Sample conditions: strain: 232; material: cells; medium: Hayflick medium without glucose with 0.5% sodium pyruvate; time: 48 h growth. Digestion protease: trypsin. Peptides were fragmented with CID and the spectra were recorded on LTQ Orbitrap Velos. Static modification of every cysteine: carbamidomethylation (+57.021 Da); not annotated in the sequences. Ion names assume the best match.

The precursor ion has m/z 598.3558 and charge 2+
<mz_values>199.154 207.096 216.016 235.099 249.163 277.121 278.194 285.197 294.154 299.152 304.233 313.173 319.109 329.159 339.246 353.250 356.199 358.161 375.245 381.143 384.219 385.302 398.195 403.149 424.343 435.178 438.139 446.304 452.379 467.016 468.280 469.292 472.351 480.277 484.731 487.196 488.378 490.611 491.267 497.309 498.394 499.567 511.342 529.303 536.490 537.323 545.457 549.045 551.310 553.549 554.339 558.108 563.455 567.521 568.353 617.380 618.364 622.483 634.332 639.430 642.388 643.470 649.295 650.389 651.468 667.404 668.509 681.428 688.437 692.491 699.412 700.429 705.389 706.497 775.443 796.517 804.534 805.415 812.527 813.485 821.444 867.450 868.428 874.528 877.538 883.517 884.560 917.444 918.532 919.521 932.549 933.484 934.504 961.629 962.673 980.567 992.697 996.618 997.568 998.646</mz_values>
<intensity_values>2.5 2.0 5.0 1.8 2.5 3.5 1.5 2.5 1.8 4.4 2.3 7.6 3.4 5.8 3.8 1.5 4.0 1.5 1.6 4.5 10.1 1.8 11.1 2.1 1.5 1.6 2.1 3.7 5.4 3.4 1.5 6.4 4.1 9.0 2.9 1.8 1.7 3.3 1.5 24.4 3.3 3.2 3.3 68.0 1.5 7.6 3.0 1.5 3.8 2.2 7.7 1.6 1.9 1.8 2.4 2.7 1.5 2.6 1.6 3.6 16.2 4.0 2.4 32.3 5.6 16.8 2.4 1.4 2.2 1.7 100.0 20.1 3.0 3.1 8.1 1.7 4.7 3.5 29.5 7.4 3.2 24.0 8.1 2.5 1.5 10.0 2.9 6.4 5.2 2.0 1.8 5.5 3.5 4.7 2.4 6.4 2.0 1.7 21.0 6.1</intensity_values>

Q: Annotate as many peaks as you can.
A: y5 (529.303); y6 (642.388); y7 (699.412); y9 (883.517); y10 (997.568); b4 (384.219); b5 (497.309); b6 (554.339); b7 (667.404); b9 (877.538); y6-NH3^2+ (313.173); y10-NH3 (980.567); b5-NH3 (480.277); b6-NH3 (537.323); b7-NH3 (650.389); a3 (285.197); int. NALG (356.199)

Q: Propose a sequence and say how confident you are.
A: {"VVNALGIPIDGK": "very strong, 99%"}